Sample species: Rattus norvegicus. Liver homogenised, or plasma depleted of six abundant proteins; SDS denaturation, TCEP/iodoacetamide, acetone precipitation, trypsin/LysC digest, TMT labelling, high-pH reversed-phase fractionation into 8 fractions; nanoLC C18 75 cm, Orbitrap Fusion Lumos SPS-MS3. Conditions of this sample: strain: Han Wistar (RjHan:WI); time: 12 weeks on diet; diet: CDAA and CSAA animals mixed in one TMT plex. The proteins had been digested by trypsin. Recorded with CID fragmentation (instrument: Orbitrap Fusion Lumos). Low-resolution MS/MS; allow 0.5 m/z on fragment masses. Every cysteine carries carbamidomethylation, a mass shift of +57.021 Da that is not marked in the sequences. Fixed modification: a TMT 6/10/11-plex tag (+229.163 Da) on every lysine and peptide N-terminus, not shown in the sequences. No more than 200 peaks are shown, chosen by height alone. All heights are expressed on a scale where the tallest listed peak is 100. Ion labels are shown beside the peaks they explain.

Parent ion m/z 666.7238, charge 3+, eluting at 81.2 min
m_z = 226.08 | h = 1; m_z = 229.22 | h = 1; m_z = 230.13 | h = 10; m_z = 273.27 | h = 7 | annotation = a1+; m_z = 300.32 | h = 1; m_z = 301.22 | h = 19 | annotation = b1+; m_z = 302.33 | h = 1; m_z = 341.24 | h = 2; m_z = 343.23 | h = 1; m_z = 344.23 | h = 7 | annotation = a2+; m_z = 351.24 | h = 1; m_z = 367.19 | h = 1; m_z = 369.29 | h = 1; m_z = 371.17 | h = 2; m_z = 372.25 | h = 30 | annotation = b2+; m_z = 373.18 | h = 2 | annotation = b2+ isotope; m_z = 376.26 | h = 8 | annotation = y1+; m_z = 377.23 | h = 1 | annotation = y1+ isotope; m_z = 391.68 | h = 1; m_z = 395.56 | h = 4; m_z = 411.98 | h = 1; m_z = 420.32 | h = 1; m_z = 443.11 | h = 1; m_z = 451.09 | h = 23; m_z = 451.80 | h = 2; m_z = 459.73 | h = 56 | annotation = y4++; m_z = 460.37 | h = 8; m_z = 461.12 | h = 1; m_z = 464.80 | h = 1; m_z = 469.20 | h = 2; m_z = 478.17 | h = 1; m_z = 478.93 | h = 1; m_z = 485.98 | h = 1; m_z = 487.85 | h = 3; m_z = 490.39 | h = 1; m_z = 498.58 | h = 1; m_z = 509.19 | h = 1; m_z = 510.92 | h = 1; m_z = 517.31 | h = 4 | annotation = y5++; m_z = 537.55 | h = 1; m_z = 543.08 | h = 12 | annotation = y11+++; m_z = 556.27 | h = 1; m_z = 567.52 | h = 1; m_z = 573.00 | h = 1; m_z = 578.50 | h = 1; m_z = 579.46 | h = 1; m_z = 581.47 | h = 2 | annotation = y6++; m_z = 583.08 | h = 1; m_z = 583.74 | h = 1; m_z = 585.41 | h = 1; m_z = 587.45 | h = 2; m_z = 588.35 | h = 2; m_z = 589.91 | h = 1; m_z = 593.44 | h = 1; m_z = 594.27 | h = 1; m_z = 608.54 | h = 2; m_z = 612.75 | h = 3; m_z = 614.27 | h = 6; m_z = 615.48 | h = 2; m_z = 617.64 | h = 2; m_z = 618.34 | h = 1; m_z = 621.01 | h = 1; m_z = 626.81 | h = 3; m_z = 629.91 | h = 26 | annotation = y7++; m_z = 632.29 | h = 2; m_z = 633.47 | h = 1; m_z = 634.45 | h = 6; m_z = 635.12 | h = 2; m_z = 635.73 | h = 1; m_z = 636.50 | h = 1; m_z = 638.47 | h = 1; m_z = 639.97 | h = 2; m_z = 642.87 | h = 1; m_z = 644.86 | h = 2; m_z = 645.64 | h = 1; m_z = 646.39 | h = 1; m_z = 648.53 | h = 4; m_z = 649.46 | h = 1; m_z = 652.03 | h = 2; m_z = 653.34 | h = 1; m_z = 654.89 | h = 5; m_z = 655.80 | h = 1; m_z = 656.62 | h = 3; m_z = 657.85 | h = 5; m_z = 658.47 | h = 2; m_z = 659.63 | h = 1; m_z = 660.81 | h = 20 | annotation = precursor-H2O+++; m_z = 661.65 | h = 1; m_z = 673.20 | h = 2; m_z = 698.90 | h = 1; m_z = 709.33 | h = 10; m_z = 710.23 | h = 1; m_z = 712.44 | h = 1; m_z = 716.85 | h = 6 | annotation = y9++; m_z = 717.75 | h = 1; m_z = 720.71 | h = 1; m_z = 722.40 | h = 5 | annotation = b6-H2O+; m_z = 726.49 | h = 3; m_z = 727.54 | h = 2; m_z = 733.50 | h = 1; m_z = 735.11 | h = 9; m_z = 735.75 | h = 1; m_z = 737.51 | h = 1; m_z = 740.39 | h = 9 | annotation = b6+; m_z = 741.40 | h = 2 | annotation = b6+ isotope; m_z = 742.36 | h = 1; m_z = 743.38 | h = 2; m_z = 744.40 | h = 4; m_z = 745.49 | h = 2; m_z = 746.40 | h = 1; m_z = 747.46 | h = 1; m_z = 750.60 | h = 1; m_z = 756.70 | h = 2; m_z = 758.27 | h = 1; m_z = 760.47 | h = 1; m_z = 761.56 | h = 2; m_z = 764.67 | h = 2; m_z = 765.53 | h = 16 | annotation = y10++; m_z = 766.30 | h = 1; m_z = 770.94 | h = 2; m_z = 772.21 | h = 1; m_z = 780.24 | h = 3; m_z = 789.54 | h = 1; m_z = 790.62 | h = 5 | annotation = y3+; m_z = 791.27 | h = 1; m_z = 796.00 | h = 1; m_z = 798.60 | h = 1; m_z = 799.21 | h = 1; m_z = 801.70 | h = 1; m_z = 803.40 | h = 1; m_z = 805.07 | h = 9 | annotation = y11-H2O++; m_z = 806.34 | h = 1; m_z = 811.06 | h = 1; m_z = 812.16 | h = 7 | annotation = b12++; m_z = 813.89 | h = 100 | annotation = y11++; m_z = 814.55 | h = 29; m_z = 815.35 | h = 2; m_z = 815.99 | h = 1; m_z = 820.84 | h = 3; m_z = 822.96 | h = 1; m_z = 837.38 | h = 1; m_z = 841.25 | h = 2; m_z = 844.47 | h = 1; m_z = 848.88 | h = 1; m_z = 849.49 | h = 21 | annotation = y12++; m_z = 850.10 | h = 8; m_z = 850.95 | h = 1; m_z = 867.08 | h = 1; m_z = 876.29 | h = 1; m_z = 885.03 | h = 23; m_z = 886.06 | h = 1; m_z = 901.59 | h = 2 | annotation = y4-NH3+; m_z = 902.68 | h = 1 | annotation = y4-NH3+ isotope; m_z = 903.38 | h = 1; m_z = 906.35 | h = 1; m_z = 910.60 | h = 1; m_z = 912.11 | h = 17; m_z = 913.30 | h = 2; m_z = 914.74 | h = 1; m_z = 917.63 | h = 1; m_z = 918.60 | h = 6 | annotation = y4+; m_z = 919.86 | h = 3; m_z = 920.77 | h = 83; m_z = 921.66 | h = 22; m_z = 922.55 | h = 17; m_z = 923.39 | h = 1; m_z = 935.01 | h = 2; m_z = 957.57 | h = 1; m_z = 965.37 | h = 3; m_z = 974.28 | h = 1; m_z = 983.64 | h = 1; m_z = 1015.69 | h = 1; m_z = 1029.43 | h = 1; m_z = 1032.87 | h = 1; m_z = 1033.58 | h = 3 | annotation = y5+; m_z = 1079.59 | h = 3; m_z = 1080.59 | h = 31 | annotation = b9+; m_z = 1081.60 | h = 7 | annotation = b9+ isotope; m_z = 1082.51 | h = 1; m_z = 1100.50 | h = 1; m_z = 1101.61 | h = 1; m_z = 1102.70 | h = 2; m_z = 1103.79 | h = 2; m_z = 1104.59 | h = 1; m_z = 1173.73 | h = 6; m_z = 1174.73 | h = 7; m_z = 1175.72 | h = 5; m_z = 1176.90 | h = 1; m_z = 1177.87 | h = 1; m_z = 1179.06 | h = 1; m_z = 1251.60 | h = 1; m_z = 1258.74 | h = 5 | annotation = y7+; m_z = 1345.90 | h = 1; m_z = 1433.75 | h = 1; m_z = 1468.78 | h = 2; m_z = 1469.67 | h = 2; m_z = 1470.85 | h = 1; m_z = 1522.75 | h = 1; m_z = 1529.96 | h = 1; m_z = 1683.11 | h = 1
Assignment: AAPPSSPQDQGKK
Assignment confidence: 99%
Not ruled out: none close
Elemental formula: C79[13C]12H151N20[15N]3O26
Calculated mass: 1997.1514 Da
Precursor mass error: -0.9 ppm
Matched intensity: 46%
Species: Rattus norvegicus
Neutral mass: 1997.150 Da